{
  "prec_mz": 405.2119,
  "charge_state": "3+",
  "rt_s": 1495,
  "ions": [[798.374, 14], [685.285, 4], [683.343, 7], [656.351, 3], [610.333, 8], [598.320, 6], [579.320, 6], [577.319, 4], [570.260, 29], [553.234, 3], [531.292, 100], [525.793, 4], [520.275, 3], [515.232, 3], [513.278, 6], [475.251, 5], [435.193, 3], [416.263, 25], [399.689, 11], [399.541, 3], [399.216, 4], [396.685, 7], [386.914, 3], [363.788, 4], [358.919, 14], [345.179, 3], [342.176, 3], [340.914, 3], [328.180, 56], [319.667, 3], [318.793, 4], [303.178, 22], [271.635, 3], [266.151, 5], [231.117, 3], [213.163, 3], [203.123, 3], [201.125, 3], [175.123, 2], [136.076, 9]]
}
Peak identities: y1 +R = 175.123, y2 +Q = 303.178, y3 +L = 416.263, y4 +D = 531.292, y4++ = 266.151, y8++ = 525.793, b4 = 570.260, b5 +I = 683.343, b5++ = 342.176, b6 +D = 798.374, b6++ = 399.689, y4-H2O = 513.278, b4-NH3 = 553.234, prec-H2O+++ = 399.216, prec-NH3+++ = 399.541, Y immonium = 136.076
Peptide candidates:
- YKDYIDLQR 0.99
Modifications: none; Chemical formula: C55H84N14O17; Precursor mass error: -0.0 ppm; Share of listed intensity explained: 61%; Bond coverage: 6 of 8; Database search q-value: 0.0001; Species: Actinidia chinensis; Precursor neutral mass: 1212.614 Da; Order not shown by the fragments: K2-Y4

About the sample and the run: Taxonomy: Actinidia chinensis. Sample details: material: extracellular vesicles from pollen; treatment: germinated pollen; medium: germination medium (10% sucrose, boric acid, calcium nitrate). Digestion enzyme: trypsin. Instrument: TripleTOF 6600.